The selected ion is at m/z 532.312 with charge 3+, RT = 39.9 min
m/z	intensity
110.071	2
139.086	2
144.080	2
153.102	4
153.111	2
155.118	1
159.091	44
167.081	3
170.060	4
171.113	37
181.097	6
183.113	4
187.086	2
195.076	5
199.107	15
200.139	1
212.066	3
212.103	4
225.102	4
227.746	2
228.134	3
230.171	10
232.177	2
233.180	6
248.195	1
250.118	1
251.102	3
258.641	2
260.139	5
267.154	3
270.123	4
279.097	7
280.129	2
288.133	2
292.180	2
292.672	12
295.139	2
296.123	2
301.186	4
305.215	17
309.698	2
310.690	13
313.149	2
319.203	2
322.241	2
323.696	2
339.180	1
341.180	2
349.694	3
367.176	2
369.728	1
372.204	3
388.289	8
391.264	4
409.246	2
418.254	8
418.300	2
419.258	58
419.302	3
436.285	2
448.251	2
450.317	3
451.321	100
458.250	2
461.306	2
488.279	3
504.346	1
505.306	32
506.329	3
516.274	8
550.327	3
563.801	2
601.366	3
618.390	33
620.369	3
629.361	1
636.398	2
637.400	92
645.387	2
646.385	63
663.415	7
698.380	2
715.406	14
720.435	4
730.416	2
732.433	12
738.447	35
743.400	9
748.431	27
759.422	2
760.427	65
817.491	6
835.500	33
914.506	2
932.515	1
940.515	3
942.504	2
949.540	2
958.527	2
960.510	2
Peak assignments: 451.32 -> y(1) +K(+304.21), 637.40 -> y(2) +W, 319.20 -> y(2) 2+, 738.45 -> y(3) +T, 369.73 -> y(3) 2+, 835.50 -> y(4) +P, 418.25 -> y(4) 2+, 949.54 -> y(5) +N, 419.26 -> b(1) +(+304.21)-N, 646.39 -> b(3) +NL, 760.43 -> b(4) +N, 958.53 -> b(6) +PT, 620.37 -> y(2)-NH3, 310.69 -> y(2)-NH3 2+, 720.44 -> y(3)-H2O, 817.49 -> y(4)-H2O, 409.25 -> y(4)-H2O 2+, 932.52 -> y(5)-NH3, 516.27 -> b(2)-NH3, 629.36 -> b(3)-NH3, 743.40 -> b(4)-NH3, 940.52 -> b(6)-H2O, 391.26 -> a(1), 505.31 -> a(2), 618.39 -> a(3), 732.43 -> a(4), 171.11 -> internal-PT-CO, 181.10 -> internal-PT-H2O, 199.11 -> internal-PT, 200.14 -> internal-NL-CO, 212.10 -> internal-NP, 228.13 -> internal-NL, 260.14 -> internal-TW-CO, 270.12 -> internal-TW-H2O, 288.13 -> internal-TW, 295.14 -> internal-NPT-H2O, 313.15 -> internal-NPT, 159.09 -> imm(W), 305.22 -> cleaved tag
Best match: (+304.21)-NNLNPTWK(+304.21) (99%)
Modified residues: a TMTpro tag on the N-terminus and a TMTpro tag on K8
Elemental formula: C60[13C]14H117N15[15N]4O19
Calculated monoisotopic mass: 1593.9124 Da
Backbone bonds with an ion: 6 of 7
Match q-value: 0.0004
Protein match: Copine-1 (CPNE1, Q99829)
Protein positions: 183-190
Species: Homo sapiens
Neutral mass: 1593.914 Da
Residues the ladder does not order: N2-L3

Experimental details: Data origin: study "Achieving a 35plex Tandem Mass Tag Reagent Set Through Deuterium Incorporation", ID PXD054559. Material from Homo sapiens was analysed. Experimental condition: material: cells. Digestion protease: trypsin. These are HCD spectra.